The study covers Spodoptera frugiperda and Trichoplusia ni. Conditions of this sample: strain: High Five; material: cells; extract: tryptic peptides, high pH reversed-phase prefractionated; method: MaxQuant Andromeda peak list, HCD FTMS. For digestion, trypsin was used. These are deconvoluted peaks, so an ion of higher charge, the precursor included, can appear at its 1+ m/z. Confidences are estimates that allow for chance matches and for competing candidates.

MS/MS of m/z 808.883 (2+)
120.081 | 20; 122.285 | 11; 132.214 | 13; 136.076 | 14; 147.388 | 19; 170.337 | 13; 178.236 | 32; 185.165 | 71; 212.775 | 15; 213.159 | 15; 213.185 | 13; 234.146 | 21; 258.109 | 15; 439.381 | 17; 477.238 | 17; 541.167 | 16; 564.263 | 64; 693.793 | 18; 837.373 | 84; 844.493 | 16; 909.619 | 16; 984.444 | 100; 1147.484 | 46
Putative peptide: LVQEYFSWSGADSK (0.99)
Formula: C74H105N17O24
Calculated monoisotopic mass: 1615.7518 Da
Matched intensity: 73%
Bond coverage: 7 of 13
From protein: Elongation factor 1-gamma (LOC113496222, A0A7E5VSE4)
Residues: 399-412
Precursor neutral mass: 1615.751 Da
Peak labels:
ion	m/z
imm. F	120.081
imm. Y	136.076
a2	185.165
b2	213.159
y2	234.146
int. QE	258.109
y5	477.238
y6	564.263
y12-H2O++	693.793
y8	837.373
y9	984.444
y10	1147.484